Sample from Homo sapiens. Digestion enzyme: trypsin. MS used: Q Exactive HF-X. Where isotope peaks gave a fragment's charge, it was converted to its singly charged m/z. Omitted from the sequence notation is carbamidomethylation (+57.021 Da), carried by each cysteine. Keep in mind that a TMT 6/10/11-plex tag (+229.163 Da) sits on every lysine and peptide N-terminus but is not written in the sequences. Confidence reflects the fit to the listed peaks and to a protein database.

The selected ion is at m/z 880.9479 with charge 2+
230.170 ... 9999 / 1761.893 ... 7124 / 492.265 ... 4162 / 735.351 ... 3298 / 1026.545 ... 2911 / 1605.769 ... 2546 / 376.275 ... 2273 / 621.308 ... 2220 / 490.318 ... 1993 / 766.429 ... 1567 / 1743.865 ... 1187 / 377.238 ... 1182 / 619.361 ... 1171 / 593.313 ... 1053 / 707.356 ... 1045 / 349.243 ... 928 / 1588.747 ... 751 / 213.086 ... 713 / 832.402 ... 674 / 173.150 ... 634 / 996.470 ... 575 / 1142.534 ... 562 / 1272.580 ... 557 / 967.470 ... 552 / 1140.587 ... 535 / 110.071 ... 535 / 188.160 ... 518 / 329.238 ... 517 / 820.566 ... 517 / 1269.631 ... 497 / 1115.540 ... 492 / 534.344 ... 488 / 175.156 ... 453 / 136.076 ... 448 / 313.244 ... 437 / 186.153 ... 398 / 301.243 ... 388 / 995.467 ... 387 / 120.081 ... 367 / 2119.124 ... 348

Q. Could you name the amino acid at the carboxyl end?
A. The residue is lysine (K).

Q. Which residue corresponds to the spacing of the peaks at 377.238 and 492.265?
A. Taking the difference yields 115.027, in agreement with aspartate (D), residue mass 115.027.

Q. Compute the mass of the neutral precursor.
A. Evaluating 2 × (m/z − 1.00728) gives 1759.881 Da.

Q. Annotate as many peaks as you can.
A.
376.275 → y1 +K
490.318 → y2 +N
619.361 → y3 +E
766.429 → y4 +F
1026.545 → y6 +PY
1140.587 → y7 +N
1269.631 → y8 +E
377.238 → b1 +F
492.265 → b2 +D
621.308 → b3 +E
735.351 → b4 +N
832.402 → b5 +P
995.467 → b6 +Y
1142.534 → b7 +F
349.243 → a1
593.313 → a3
707.356 → a4
967.470 → a6
120.081 → imm F
136.076 → imm Y
230.170 → whole tag

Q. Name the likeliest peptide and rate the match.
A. FDENPYFENK
Conf.: 99%
Other candidates: n/a

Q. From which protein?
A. Protein SET (SET, Q01105), residues 141 to 150; number of other genes with the same peptide: 1.

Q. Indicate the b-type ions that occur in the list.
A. b1, b2, b3, b4, b5, b6 and b7.